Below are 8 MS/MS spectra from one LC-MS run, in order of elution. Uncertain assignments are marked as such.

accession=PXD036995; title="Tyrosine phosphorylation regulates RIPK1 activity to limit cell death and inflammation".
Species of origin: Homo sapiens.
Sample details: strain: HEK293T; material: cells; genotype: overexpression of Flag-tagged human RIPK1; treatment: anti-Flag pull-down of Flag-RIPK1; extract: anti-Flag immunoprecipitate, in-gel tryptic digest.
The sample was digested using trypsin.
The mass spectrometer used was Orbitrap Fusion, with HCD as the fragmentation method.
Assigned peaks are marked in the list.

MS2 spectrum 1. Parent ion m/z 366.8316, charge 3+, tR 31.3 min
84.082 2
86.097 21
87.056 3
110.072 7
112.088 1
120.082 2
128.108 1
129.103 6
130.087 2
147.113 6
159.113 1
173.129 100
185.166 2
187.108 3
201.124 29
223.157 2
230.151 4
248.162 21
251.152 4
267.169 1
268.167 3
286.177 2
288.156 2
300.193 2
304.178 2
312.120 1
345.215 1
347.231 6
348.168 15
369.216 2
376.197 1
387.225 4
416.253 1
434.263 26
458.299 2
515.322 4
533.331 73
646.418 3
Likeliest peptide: unidentified
Seems to contain ions of: SLVSVTK (2+), giving y1 147.113, b2 201.124, y2 248.162, b3 300.193, y3 347.231, b4 387.225, y4 434.263, y5 533.331, y6 646.418

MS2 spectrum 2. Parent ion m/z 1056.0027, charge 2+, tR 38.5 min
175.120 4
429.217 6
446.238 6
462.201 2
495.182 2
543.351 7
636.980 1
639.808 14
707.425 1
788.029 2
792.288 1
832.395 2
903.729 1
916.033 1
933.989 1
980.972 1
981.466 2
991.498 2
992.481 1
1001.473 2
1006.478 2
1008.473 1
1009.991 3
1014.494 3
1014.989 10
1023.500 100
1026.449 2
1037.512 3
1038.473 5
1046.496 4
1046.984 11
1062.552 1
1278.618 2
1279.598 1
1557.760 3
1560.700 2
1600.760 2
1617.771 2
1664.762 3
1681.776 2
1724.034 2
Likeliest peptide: no peptide assigned

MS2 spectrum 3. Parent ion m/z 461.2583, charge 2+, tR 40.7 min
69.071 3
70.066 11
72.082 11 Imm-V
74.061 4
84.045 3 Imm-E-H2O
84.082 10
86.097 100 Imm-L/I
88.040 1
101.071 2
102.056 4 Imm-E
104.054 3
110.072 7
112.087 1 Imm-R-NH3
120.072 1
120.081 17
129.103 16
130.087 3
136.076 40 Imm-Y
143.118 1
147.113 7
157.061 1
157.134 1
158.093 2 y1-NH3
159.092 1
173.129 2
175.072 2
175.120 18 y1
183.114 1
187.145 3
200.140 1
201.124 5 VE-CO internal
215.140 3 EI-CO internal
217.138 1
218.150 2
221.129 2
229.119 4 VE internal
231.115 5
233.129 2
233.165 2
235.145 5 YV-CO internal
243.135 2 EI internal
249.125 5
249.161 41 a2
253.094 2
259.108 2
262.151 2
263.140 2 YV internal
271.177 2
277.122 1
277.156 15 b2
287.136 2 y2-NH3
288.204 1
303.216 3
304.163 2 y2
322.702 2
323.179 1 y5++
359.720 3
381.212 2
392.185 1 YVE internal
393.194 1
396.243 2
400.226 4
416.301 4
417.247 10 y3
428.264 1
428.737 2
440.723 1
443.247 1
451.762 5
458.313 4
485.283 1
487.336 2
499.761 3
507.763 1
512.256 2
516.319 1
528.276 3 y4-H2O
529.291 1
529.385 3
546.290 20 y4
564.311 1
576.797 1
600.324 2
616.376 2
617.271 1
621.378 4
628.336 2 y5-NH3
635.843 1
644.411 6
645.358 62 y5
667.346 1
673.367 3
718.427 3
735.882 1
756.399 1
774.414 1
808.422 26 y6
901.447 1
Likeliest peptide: IYVEIER, probability 95%

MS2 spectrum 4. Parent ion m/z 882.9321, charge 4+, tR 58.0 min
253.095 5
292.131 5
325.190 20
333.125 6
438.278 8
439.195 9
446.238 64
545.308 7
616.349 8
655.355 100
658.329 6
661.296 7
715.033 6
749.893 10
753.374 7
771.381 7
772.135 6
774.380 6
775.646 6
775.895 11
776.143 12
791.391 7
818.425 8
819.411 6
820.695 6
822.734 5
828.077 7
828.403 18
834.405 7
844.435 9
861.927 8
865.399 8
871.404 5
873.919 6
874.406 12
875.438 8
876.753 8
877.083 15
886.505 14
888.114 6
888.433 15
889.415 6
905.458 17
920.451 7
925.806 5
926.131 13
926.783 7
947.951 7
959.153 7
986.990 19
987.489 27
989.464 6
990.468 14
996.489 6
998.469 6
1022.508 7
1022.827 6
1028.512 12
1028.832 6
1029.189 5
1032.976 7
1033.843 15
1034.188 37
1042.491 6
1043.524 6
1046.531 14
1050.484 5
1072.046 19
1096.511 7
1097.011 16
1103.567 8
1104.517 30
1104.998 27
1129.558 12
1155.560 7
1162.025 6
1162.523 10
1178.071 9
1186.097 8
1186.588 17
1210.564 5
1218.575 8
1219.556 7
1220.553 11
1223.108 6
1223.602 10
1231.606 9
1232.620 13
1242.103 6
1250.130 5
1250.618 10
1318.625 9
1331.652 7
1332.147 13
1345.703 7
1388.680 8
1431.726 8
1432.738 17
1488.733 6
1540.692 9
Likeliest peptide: no confident match

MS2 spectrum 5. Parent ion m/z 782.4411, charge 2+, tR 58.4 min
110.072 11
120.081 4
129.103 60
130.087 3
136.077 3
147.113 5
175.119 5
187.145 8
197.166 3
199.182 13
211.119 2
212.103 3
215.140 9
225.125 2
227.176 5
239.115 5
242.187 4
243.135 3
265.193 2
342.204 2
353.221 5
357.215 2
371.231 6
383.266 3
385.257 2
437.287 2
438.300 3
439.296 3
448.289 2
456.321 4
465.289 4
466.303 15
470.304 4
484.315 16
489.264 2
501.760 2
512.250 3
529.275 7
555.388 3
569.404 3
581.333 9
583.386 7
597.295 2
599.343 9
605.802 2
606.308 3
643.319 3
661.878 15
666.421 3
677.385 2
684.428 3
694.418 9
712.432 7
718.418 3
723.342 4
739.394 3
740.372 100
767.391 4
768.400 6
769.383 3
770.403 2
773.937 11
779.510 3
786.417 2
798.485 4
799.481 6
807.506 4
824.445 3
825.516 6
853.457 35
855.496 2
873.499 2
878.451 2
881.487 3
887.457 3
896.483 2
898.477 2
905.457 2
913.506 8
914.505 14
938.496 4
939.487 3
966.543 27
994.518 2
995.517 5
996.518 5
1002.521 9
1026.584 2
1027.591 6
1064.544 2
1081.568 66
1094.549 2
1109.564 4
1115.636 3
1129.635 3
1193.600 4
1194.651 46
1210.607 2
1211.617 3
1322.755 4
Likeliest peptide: not identified
Seems to contain ions of: ELKIDIIPNPQER (2+), giving y1 175.119, b2 243.135, b3 371.231, b4 484.315, y4 529.275, b5 599.343, y5 643.319, y6 740.372, y7 853.457, y8 966.543, y9 1081.568, y10 1194.651

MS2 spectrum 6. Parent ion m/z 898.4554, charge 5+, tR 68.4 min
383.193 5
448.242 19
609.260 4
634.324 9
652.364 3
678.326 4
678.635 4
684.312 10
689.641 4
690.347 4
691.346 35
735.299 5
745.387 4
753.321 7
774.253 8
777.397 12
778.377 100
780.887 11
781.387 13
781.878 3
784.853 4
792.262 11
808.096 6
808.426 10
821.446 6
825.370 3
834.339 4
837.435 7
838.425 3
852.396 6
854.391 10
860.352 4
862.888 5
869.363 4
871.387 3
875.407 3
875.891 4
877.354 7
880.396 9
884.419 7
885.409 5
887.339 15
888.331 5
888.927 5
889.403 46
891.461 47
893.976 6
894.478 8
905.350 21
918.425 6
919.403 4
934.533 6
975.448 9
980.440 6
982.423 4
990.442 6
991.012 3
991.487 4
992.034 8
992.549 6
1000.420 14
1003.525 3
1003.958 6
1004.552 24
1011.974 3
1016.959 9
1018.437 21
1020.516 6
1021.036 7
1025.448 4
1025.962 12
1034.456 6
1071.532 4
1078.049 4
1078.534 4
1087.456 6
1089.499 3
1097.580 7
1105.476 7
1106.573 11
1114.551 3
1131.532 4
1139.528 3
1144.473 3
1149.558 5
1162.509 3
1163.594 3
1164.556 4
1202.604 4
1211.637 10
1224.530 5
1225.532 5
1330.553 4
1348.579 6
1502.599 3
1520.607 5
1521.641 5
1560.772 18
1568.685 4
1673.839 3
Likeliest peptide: not identified

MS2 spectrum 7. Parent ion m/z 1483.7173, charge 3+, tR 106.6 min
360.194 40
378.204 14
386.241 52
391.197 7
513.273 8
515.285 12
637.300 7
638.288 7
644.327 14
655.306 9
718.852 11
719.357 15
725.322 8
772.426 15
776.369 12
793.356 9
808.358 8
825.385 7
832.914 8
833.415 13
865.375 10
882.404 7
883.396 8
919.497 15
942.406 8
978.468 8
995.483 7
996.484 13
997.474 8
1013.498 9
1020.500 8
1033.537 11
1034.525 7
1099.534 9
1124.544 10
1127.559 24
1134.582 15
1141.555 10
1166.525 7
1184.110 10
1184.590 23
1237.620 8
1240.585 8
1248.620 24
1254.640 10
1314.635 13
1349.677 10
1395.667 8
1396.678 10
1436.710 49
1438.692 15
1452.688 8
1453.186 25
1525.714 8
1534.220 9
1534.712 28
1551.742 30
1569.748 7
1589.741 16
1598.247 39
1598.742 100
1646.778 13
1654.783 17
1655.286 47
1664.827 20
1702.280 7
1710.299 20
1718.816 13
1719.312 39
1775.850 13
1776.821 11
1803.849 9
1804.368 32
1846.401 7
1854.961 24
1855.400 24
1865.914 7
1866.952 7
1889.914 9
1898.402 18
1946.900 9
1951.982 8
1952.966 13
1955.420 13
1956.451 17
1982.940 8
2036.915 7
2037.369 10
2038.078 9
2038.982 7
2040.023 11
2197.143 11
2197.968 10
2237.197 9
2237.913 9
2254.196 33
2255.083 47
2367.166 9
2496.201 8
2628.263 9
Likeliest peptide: no peptide assigned

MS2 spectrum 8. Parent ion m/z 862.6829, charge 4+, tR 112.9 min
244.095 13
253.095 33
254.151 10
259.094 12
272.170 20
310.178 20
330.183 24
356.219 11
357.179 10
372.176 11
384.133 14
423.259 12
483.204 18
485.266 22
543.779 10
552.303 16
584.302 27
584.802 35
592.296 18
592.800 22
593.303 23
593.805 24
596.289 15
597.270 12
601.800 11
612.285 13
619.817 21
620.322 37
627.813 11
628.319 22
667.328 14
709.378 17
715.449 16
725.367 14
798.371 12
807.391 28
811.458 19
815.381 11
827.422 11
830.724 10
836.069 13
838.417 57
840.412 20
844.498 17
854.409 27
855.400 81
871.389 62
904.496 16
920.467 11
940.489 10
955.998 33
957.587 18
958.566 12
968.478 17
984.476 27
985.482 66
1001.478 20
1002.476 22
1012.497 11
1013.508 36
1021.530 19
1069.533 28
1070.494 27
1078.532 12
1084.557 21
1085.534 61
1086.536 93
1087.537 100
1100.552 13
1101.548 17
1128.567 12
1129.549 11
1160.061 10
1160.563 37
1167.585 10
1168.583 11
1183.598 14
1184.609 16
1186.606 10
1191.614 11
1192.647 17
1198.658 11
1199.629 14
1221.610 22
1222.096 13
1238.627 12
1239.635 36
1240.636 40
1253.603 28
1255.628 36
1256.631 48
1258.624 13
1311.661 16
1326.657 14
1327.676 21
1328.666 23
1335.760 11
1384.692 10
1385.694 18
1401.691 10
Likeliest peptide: not identified